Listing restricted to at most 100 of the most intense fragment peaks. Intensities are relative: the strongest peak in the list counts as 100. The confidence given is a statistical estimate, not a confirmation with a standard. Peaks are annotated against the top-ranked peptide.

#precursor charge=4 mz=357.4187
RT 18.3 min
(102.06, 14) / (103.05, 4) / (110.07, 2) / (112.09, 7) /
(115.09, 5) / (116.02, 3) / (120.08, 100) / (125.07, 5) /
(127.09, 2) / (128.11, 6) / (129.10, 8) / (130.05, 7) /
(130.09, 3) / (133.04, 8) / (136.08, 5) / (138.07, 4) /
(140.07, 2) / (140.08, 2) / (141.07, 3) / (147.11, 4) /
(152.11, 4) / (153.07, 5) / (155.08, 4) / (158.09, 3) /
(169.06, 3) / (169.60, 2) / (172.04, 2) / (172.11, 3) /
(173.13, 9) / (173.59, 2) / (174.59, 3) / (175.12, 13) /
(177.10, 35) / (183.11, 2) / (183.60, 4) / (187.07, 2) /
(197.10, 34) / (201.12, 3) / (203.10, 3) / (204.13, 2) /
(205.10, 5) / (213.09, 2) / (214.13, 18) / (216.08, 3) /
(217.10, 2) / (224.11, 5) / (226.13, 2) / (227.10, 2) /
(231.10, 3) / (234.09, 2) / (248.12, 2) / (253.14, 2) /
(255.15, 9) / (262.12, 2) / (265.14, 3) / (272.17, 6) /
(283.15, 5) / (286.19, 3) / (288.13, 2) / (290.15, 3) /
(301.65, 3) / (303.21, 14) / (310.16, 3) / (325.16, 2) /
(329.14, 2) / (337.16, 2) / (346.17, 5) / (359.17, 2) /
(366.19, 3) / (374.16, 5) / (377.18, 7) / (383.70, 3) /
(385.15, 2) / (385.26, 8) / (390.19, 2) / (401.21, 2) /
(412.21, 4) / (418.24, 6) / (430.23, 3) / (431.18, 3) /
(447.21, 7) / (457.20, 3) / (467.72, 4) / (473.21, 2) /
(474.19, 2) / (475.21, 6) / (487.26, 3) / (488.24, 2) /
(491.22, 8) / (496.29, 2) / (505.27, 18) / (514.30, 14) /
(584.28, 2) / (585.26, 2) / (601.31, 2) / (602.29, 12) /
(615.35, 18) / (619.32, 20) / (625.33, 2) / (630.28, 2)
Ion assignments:
102.06,E immonium
112.09,R-NH3 immonium
120.08,F immonium
129.10,y1-H2O
130.09,y1-NH3
133.04,C(cam) immonium
147.11,y1
152.11,y2++
169.06,int(EG-H2O)
177.10,int(GF-CO)
187.07,int(EG)
197.10,b2-NH3
203.10,int(TE-CO)
205.10,int(GF)
213.09,int(TE-H2O)
214.13,b2
231.10,int(TE)
253.14,y4++
262.12,int(FN)
286.19,y2-NH3
301.65,y5-NH3++
303.21,y2
310.16,y5++
346.17,a3
359.17,int(SDR)
374.16,b3
383.70,y6++
401.21,y3-NH3
412.21,y7++
418.24,y3
447.21,a4
457.20,b4-H2O
467.72,y8-H2O++
473.21,int(NSDR)
475.21,b4
487.26,y4-H2O
488.24,y4-NH3
505.27,y4
601.31,y5-H2O
602.29,y5-NH3
619.32,y5
Candidate: GRC(cam)TEGFNSDRK, 99%
Mods: carbamidomethylation on C3 | Monoisotopic mass: 1425.6419 Da | Source protein: Vitronectin (VTN, F6V881) | Position in protein: 26-37 | Organism: Equus caballus | Order not fixed by the main ion series: G1-R2

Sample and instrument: The material is from Equus caballus. Proteins were cut into peptides with trypsin. Acquisition was done on Q Exactive.